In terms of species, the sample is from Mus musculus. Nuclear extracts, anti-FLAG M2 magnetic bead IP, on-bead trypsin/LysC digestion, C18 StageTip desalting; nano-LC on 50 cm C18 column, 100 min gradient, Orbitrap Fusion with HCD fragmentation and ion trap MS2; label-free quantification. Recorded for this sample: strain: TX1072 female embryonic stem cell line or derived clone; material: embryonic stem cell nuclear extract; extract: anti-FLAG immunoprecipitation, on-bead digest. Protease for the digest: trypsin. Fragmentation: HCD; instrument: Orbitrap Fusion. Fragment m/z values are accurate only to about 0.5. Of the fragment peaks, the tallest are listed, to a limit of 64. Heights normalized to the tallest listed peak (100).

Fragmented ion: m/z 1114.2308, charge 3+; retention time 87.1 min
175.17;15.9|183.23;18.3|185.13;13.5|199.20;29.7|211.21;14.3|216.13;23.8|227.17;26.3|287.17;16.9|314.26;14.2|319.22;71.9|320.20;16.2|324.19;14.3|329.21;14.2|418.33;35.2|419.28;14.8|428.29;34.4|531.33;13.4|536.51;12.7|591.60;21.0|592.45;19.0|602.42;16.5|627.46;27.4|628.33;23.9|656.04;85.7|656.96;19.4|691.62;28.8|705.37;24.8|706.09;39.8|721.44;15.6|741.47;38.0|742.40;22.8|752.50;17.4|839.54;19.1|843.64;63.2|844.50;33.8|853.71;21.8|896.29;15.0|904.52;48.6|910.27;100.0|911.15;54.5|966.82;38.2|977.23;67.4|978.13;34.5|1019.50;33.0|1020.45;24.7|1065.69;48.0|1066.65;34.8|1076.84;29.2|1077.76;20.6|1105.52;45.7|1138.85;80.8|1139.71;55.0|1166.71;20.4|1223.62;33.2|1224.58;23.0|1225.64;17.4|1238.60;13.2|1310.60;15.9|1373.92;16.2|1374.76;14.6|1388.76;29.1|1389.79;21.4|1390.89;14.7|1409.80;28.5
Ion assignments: 175.17 [y1], 329.21 [y3], 428.29 [y4], 741.47 [y7], 904.52 [y8], 1019.50 [y9], 1166.71 [y10], 1223.62 [y11], 843.64 [y15(2+)], 977.23 [y18(2+)], 1138.85 [y21(2+)], 1373.92 [y25(2+)], 1076.84 [y30(3+)], 227.17 [b2], 314.26 [b3], 1065.69 [b10], 1388.76 [b13], 199.20 [a2], 742.40 [y7 M+1], 1020.45 [y9 M+1], 1066.65 [b10 M+1], 1224.58 [y11 M+1], 1389.79 [b13 M+1]
Possible peptides:
1) LLSPIASNRLPPEPGLPDSYGFDYPTDVGPR (99%)
Modifications: none | Formula: C152H230N38O47 | Calculated monoisotopic mass: 3339.6776 Da | Precursor mass error: -2.1 ppm | Backbone bonds with an ion: 15 of 30 | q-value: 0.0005 | Neutral mass: 3339.671 Da | Residues whose order the peaks leave open: P4-A6, S7-L10, P11-E13, P14-L16, P17-Y20, P25-D27, G29-P30